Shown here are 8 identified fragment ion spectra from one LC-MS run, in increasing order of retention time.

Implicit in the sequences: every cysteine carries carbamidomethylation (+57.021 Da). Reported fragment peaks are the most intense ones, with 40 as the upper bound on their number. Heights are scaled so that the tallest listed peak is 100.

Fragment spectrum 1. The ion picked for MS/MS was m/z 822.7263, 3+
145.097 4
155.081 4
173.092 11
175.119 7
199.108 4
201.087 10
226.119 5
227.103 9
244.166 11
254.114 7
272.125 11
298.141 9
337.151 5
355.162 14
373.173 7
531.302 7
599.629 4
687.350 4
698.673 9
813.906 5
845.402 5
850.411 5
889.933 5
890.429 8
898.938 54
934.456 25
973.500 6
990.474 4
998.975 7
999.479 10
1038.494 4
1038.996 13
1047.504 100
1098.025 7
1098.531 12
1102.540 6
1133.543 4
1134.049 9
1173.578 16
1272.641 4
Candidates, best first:
- EAATPEAPGGQQAGEGKPSGDAERR (0.90)
PTMs: none; Monoisotopic mass: 2465.1531 Da; Matched intensity: 82%; Bond coverage: 9 of 24
Identified fragments: {"PG internal": 155.08, "a2": 173.09, "y1": 175.12, "TP internal": 199.11, "b2": 201.09, "APG internal": 226.12, "PE internal": 227.10, "b3-18": 254.11, "b3": 272.13, "PEA internal": 298.14, "b4-18": 355.16, "b4": 373.17, "y4": 531.30, "y17(2+)": 850.41, "y18-18(2+)": 889.93, "y18-17(2+)": 890.43, "y18(2+)": 898.94, "y19(2+)": 934.46, "y20(2+)": 998.98, "y20(2+) iso1": 999.48, "y21-18(2+)": 1038.49, "y21-17(2+)": 1039.00, "y21(2+)": 1047.50, "y22(2+)": 1098.03, "y22(2+) iso1": 1098.53, "y23(2+)": 1133.54, "y23(2+) iso1": 1134.05}
Likely also present: AAETVAEKEGEQSAPK, charge 2, m/z 822.91; its peaks: y2 244.17, y8 845.40, y9 973.50, y10 1102.54, y11 1173.58, y12 1272.64

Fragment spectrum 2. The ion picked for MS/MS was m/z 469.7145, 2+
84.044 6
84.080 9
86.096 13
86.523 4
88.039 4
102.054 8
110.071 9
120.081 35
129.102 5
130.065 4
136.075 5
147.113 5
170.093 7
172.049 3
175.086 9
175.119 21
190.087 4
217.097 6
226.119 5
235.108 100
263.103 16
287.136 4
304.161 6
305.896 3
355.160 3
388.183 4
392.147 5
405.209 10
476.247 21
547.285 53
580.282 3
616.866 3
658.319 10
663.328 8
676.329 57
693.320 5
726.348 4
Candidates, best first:
- DFEAATER (0.99)
PTMs: none; Monoisotopic mass: 937.4141 Da; Matched intensity: 75%; Bond coverage: 6 of 7
Identified fragments: {"imm. E-18": 84.04, "a1": 88.04, "imm. E": 102.05, "imm. F": 120.08, "y1": 175.12, "a2": 235.11, "b2": 263.10, "y2-17": 287.14, "y2": 304.16, "y3-17": 388.18, "b3": 392.15, "y3": 405.21, "y4": 476.25, "y5": 547.29, "y6-18": 658.32, "y6": 676.33}

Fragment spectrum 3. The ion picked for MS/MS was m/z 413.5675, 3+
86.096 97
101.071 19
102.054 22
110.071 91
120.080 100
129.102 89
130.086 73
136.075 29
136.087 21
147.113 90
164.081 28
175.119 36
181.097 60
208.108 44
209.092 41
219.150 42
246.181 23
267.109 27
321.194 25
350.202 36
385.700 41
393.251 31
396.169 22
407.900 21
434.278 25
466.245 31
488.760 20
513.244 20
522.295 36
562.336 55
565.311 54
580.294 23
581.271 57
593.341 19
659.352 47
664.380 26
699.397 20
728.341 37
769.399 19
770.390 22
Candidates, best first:
- QPLLQHEFVK (0.99)
PTMs: none; Monoisotopic mass: 1237.6819 Da; Matched intensity: 69%; Bond coverage: 5 of 9
Identified fragments: {"imm. L/I": 86.10, "a1": 101.07, "imm. E": 102.05, "imm. H": 110.07, "imm. F": 120.08, "y1-18": 129.10, "y1-17": 130.09, "y1": 147.11, "b2-18": 208.11, "b2-17": 209.09, "y2": 246.18, "HE internal": 267.11, "b3-18": 321.19, "b6-18(2+)": 350.20, "y6-17(2+)": 385.70, "y3": 393.25, "precursor-17(3+)": 407.90, "b4-18": 434.28, "HEFV internal": 513.24, "y4": 522.30, "b5-18": 562.34, "y5": 659.35, "b6-18": 699.40, "y6-18": 769.40, "y6-17": 770.39}

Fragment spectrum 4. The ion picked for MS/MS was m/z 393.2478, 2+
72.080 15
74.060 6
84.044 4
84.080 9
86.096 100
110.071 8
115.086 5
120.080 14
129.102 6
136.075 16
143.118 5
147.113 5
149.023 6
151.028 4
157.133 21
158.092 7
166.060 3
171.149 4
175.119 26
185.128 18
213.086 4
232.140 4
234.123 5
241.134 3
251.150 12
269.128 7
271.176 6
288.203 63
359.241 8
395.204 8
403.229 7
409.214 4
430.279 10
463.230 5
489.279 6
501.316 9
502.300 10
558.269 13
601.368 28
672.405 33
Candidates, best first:
- IAVVDLR (0.99)
PTMs: none; Monoisotopic mass: 784.4807 Da; Matched intensity: 63%; Bond coverage: 6 of 6
Identified fragments: {"imm. V": 72.08, "imm. L/I": 86.10, "a2": 157.13, "y1-17": 158.09, "y1": 175.12, "b2": 185.13, "y2-17": 271.18, "y2": 288.20, "y3": 403.23, "y4": 502.30, "y5": 601.37, "y6": 672.41}

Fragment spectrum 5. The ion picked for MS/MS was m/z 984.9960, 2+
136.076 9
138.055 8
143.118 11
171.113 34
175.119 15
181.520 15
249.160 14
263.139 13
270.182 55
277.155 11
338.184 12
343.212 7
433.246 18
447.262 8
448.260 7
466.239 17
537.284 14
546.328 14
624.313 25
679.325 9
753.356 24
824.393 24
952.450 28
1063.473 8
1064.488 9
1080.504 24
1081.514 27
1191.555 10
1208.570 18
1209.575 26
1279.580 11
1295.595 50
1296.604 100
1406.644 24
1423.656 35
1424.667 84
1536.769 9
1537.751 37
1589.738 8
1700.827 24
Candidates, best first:
- AVVYLQSQQQAESAQYR (0.99)
PTMs: none; Monoisotopic mass: 1967.9701 Da; Matched intensity: 63%; Bond coverage: 15 of 16
Identified fragments: {"imm. Y": 136.08, "a2": 143.12, "b2": 171.11, "y1": 175.12, "YL-28 internal": 249.16, "VY internal": 263.14, "b3": 270.18, "YL internal": 277.16, "y2": 338.18, "b4": 433.25, "y3": 466.24, "y4": 537.28, "b5": 546.33, "y5": 624.31, "y6": 753.36, "y7": 824.39, "y8": 952.45, "y9-17": 1063.47, "y9": 1080.50, "y9 iso1": 1081.51, "y10-17": 1191.56, "y10": 1208.57, "y10 iso1": 1209.58, "y11": 1295.60, "y12-17": 1406.64, "y12": 1423.66}

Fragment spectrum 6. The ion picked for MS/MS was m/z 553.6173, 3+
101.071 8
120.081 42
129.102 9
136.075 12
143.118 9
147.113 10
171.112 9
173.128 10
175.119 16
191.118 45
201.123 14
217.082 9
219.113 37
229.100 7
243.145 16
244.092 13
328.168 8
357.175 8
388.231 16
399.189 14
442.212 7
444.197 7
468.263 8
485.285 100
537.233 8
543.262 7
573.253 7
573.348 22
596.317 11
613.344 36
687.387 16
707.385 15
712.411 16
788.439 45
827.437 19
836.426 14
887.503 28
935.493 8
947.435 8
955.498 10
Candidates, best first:
- ESLSSSIQDVQPGGVR (0.99)
PTMs: none; Monoisotopic mass: 1657.8271 Da; Matched intensity: 48%; Bond coverage: 8 of 15
Identified fragments: {"imm. Q": 101.07, "SL-28 internal": 173.13, "y1": 175.12, "SL internal": 201.12, "b2": 217.08, "y5(2+)": 243.15, "QD internal": 244.09, "IQD internal": 357.18, "y4": 388.23, "b4-18": 399.19, "y5-17": 468.26, "y5": 485.29, "b6-18": 573.25, "y6-17": 596.32, "y6": 613.34, "y7": 712.41, "y8": 827.44, "b9": 947.44, "y9": 955.50}
Likely also present: AFVTNPMVVK, charge 2, m/z 553.31; its peaks: y1 147.11, b2 219.11, y5 573.35, y6 687.39, y7 788.44, y8 887.50

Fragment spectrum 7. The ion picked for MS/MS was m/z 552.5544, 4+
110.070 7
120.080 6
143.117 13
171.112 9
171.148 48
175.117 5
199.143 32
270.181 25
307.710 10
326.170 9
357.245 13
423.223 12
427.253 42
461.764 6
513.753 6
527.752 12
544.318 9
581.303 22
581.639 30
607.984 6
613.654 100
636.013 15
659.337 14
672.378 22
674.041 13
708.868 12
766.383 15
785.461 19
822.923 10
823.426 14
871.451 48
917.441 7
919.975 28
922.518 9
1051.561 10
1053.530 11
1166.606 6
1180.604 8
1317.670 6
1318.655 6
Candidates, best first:
- VVAVPPLDVHEEHLQQQLR (0.99)
PTMs: none; Monoisotopic mass: 2206.1859 Da; Matched intensity: 78%; Bond coverage: 15 of 18
Identified fragments: {"imm. H": 110.07, "VA-28 internal": 143.12, "VA internal": 171.11, "a2": 171.15, "y1": 175.12, "b2": 199.14, "b3": 270.18, "PLD internal": 326.17, "PPLD internal": 423.22, "y7(2+)": 461.76, "y4": 544.32, "y14(3+)": 581.30, "y14(3+) iso1": 581.64, "y15(3+)": 613.65, "y10(2+)": 659.34, "y5": 672.38, "y11(2+)": 708.87, "y12(2+)": 766.38, "y6": 785.46, "y13(2+)": 822.92, "y13(2+) iso1": 823.43, "y14(2+)": 871.45, "y15(2+)": 919.98, "y7": 922.52, "y8": 1051.56, "y9": 1180.60, "y10": 1317.67}

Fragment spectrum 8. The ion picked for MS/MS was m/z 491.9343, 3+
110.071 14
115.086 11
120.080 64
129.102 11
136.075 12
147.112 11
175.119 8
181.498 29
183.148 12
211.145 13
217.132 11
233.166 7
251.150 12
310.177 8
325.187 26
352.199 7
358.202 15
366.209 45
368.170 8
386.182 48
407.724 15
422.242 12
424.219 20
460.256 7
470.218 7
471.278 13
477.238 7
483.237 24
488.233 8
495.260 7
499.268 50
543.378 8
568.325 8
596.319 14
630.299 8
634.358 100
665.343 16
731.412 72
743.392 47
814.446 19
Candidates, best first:
- FTHIPFPPLNYK (0.99)
PTMs: none; Monoisotopic mass: 1472.7816 Da; Matched intensity: 73%; Bond coverage: 8 of 11
Identified fragments: {"imm. H": 110.07, "imm. F": 120.08, "y1-18": 129.10, "imm. Y": 136.08, "y1": 147.11, "IP-28 internal": 183.15, "IP internal": 211.15, "HI internal": 251.15, "y2": 310.18, "PLN internal": 325.19, "THI internal": 352.20, "y6(2+)": 366.21, "b3-18": 368.17, "b3": 386.18, "PPLN internal": 422.24, "y3": 424.22, "b4": 499.27, "a5": 568.33, "b5": 596.32, "y5": 634.36, "y6": 731.41, "b6": 743.39}

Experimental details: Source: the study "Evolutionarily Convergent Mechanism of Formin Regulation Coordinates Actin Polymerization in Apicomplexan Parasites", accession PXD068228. The sample was obtained from Toxoplasma gondii ME49. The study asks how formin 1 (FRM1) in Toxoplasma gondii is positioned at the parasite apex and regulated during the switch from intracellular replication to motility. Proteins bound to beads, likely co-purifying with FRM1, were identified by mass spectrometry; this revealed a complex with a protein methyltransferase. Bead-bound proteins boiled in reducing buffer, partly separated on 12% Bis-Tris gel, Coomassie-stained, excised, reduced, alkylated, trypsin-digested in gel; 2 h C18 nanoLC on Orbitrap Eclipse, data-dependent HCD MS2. Sample conditions: strain: ME49; extract: in-gel tryptic digest. Digested with trypsin. Acquisition was done on Orbitrap Eclipse.